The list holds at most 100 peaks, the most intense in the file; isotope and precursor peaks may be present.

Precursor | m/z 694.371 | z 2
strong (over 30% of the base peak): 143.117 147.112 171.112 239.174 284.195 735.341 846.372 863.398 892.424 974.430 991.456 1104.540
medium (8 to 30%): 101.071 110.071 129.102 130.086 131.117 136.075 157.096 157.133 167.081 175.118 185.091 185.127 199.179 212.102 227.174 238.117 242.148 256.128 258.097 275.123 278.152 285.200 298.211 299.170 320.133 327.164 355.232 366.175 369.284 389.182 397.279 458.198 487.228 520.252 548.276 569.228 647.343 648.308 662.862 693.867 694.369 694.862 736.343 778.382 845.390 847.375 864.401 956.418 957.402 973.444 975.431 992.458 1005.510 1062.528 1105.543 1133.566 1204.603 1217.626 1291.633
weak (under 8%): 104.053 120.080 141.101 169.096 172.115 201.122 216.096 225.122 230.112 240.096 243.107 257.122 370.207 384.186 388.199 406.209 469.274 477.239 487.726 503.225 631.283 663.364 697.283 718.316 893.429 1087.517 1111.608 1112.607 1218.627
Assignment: VALLQQSQNQMK (very high)
Modifications: none
Chemical formula: C58H102N18O19S
Monoisotopic mass: 1386.7289 Da
Bond coverage: 10 of 11
From protein: Moesin a (MSN, A0A671WQX7)
Location: 417-428
Species: Sparus aurata
Ions assigned:
- 101.071: Imm-Q
- 104.053: Imm-M
- 129.102: y1-H2O
- 130.086: y1-NH3
- 143.117: a2
- 147.112: y1
- 157.133: internal AL-CO
- 171.112: b2
- 172.115: b2 M+1
- 185.127: internal AL
- 199.179: internal LL-CO
- 216.096: internal QS
- 227.174: internal LL
- 242.148: internal LQ
- 243.107: internal QN
- 257.122: internal QQ
- 278.152: y2
- 284.195: b3
- 285.200: b3 M+1
- 298.211: internal ALL
- 355.232: internal LLQ
- 369.284: a4
- 370.207: internal LQQ
- 388.199: y3-H2O
- 389.182: y3-NH3
- 397.279: b4
- 406.209: y3
- 458.198: internal QSQN
- 487.228: y8-H2O^2
- 487.726: y8-H2O^2 M+1
- 503.225: y4-NH3
- 520.252: y4
- 631.283: y5-NH3
- 648.308: y5
- 694.369: precursor^2
- 718.316: y6-NH3
- 735.341: y6
- 736.343: y6 M+1
- 845.390: y7-H2O
- 846.372: y7-NH3
- 847.375: y7-NH3 M+1
- 863.398: y7
- 864.401: y7 M+1
- 973.444: y8-H2O
- 974.430: y8-NH3
- 975.431: y8-NH3 M+1
- 991.456: y8
- 992.458: y8 M+1
- 1087.517: y9-NH3
- 1104.540: y9
- 1105.543: y9 M+1
- 1217.626: y10
- 1218.627: y10 M+1

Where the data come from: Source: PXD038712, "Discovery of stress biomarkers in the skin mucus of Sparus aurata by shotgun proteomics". This one is from Sparus aurata. Experimental condition: material: skin mucus; treatment: hypoxia. Protease: trypsin. For these measurements the instrument was Q Exactive.